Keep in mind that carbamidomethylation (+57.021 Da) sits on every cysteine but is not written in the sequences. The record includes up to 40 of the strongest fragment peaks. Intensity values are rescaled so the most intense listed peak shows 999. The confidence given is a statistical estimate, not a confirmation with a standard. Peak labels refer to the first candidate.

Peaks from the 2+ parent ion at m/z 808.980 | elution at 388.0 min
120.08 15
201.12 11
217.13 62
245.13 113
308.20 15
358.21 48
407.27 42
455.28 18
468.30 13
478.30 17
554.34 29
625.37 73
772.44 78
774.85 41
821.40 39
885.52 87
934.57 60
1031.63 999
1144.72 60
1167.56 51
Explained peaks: 120.08 immonium F | 201.12 a2 | 217.13 internal PF-CO | 245.13 internal PF | 308.20 internal LPP | 358.21 internal PFL | 407.27 y3 | 478.30 y4 | 554.34 internal PPLVF | 625.37 y5 | 934.57 y8 | 1031.63 y9 | 1144.72 y10
Call: VEPFLPPLVFAFLK, probability 90%
Modifications: none
Chemical formula: C84H125N15O17
Monoisotopic mass: 1615.9378 Da
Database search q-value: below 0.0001
Measured neutral mass: 1615.945 Da

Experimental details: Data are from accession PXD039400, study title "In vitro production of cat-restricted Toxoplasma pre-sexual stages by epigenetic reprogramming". The study's record names Homo sapiens and Toxoplasma gondii RH. Recorded for this sample: strain: RH AP2XII-1 mAID / AP2XI-2 mAID; material: infected human foreskin fibroblast cells; genotype: AP2XII-1 and AP2XI-2 conditional double knockdown (auxin-inducible degron); treatment: indole-3-acetic acid (AP2 depletion); time: 48 h; medium: DMEM with 10% fetal bovine serum. Cleavage enzyme: trypsin. The mass spectrometer used for acquisition was Q Exactive HF.